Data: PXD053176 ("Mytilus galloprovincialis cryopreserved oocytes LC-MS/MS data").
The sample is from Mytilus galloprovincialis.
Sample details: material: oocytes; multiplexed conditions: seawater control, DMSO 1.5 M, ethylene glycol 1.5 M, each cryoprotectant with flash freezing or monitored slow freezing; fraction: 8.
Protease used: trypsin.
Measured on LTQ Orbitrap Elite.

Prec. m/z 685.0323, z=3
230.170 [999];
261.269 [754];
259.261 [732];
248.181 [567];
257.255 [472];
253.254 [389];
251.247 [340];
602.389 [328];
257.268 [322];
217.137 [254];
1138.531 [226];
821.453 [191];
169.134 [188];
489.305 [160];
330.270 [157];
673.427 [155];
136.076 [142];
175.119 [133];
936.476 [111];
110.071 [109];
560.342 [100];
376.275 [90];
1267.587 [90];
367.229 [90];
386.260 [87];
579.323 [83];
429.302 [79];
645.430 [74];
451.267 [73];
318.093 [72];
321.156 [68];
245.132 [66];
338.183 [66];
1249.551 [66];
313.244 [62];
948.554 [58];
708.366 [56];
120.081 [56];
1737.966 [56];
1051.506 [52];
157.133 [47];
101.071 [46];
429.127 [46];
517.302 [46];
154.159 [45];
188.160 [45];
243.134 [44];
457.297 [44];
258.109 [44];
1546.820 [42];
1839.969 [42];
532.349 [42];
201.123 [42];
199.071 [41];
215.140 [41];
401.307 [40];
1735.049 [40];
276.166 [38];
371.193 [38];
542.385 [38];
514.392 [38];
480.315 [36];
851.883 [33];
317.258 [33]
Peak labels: 175.119 y1 +R, 338.183 y2 +Y, 451.267 y3 +I, 579.323 y4 +Q, 708.366 y5 +E, 821.453 y6 +L, 936.476 y7 +D, 1051.506 y8 +D, 1138.531 y9 +S, 1267.587 y10 +E, 245.132 b2 +LM, 602.389 b3 +K[+229.1629], 673.427 b4 +A, 321.156 y2-NH3, 217.137 a2, 645.430 a4, 318.093 int SDD, 371.193 int LEQ, 542.385 int K[+229.1629]AL, 560.342 int MK[+229.1629]A, 101.071 imm(Q), 136.076 imm(Y), 230.170 cleaved tag
Match: LMK[+229.1629]ALESDDLEQIYR
Probability: 99%
Modified residues: a TMT 6/10/11-plex tag on K3; Molecular formula: C87[13C]4H150N21[15N]O29S; Theoretical neutral mass: 2052.0764 Da; Precursor error: -0.7 ppm; Bond coverage: 13 of 14; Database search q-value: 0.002; Species: Mytilus galloprovincialis; Neutral mass: 2052.075 Da